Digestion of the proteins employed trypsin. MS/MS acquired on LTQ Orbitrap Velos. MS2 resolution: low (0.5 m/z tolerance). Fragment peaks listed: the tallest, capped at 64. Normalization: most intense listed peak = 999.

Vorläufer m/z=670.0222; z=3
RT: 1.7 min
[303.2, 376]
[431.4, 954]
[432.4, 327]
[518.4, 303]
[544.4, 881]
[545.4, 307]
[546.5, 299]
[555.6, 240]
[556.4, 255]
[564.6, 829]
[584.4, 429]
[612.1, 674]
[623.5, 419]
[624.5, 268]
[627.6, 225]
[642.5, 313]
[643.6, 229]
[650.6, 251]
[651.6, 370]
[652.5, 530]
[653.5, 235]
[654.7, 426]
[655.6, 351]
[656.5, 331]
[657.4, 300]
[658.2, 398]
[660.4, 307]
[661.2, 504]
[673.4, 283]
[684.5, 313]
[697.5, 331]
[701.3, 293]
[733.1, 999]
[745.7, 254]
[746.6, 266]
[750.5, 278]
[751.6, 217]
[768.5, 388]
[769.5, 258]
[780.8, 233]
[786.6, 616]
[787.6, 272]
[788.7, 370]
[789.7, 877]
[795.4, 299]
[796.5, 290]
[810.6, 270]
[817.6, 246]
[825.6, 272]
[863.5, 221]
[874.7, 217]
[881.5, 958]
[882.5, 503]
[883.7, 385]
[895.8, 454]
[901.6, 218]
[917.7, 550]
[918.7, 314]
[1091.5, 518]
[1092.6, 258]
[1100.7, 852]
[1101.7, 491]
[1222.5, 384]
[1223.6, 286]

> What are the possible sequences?
FAADLSYLPLMLELQQR
P(correct): 0.99

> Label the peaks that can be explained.
733.1,b13++
881.5,b8
431.4,y3
544.4,y4
789.7,b14++
564.6,y9++
612.1,b11++
786.6,y6
917.7,b16++ or y7
882.5,b8 M+1
895.8,y15++
768.5,b7
303.2,y2
432.4,y3 M+1
545.4,y4 M+1
518.4,b5
673.4,y5
787.6,y6 M+1
555.6,y9-H2O++
780.8,b14-H2O++
863.5,b8-H2O

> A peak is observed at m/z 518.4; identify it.
m/z 518.4: b5, the first 5 residues (FAADL), charge 1+.